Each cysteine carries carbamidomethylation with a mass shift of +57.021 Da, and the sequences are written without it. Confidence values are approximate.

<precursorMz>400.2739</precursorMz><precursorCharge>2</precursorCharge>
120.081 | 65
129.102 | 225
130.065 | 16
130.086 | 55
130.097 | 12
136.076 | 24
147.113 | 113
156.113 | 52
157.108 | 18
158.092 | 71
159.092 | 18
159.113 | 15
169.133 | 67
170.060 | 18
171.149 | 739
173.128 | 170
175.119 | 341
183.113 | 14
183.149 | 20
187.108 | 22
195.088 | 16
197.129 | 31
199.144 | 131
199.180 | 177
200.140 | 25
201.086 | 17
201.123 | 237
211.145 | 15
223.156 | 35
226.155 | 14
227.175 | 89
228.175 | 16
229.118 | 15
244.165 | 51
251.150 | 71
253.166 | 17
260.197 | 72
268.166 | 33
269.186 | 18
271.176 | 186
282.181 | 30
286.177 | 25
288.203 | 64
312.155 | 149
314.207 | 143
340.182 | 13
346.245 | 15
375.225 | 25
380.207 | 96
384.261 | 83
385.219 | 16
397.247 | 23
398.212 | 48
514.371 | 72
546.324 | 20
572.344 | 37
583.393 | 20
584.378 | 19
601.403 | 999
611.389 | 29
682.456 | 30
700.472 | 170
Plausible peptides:
  VVSIILR - 0.98
Modified residues: none
Share of listed intensity explained: 71%
Backbone bonds with an ion: 5 of 6
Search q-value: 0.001
Protein: Proline iminopeptidase (pip, Q73J01)
Residues: 127-133
Labelled peaks: [(157.108, "y1-H2O"), (158.092, "y1-NH3"), (159.113, "int VS-CO"), (171.149, "a2"), (173.128, "int SI-CO"), (175.119, "y1"), (183.113, "int SI-H2O"), (187.108, "int VS"), (199.144, "b2"), (199.180, "int II-CO"), (201.123, "int SI"), (227.175, "int II"), (268.166, "b3-H2O"), (271.176, "y2-NH3"), (286.177, "b3"), (288.203, "y2"), (314.207, "int SII"), (384.261, "y3-NH3"), (514.371, "y4"), (583.393, "y5-H2O"), (584.378, "y5-NH3"), (601.403, "y5"), (682.456, "y6-H2O"), (700.472, "y6")]

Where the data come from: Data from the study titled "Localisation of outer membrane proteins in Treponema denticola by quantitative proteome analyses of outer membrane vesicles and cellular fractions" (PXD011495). Taxonomy: Treponema denticola ATCC 35405. SDS-PAGE for 6 min, in-gel trypsin digestion, Orbitrap (Q Exactive) LC-MS/MS, label-free quantification with MaxQuant. Recorded for this sample: strain: ATCC 35405. Peptides were produced with trypsin as the protease. MS/MS acquired on Q Exactive.